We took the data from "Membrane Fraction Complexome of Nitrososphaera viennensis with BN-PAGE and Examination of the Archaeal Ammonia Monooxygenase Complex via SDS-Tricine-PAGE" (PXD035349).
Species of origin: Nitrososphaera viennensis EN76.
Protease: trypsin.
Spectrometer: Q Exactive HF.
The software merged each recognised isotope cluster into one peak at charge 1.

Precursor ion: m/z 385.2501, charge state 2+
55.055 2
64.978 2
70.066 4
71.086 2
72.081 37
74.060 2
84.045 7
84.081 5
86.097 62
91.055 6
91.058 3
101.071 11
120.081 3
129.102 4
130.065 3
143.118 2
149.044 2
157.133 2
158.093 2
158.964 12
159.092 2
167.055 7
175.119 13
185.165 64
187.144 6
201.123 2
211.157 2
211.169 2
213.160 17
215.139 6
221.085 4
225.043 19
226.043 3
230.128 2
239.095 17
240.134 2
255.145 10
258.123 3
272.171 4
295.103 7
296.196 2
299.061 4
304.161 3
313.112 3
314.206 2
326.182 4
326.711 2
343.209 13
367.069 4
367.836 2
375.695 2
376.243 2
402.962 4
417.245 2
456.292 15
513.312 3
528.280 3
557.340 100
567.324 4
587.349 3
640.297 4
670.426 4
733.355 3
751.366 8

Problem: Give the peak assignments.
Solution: y1 +R (175.119); y2 +P (272.171); y3 +A (343.209); y4 +L (456.292); y5 +T (557.340); y6 +I (670.426); b2 +VI (213.160); b3 +T (314.206); y1-NH3 (158.093); y2-NH3 (255.145); y3-NH3 (326.182); y6-H2O²⁺ (326.711); b3-H2O (296.196); a2 (185.165); p-H2O²⁺ (376.243); int(IT-CO) (187.144); int(IT) (215.139); Imm-P (70.066); Imm-V (72.081); Imm-T (74.060); Imm-L/I (86.097)

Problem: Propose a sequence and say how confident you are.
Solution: VITLAPR
Reliability: 99%